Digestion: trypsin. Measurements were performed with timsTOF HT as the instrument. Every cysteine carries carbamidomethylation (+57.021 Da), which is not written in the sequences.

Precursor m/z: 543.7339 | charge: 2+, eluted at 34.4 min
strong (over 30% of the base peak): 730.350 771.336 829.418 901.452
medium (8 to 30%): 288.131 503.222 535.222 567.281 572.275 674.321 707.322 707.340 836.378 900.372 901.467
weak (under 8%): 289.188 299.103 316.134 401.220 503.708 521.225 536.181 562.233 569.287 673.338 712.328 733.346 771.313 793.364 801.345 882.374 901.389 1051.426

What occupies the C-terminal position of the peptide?
Lysine, K.

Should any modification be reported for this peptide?
Yes, it bears oxidation on M4.

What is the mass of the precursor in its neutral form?
Applying (m/z − 1.00728) × 2 yields 1085.453 Da.

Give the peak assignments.
288.131  a2
289.188  y3
316.134  b2
535.222  p-NH3^2+
567.281  y5
707.340  y7-CH4SO
771.336  y7
836.378  y8-CH4SO
882.374  y8-H2O
900.372  y8

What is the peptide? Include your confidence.
1. WEGM(+15.99)YDAAK (0.99)

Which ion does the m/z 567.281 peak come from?
You are looking at y5 at m/z 567.281, which corresponds to the last 5 residues (YDAAK), charge 1+.

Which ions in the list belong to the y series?
y3, y5, y7 and y8.

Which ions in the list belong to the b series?
b2.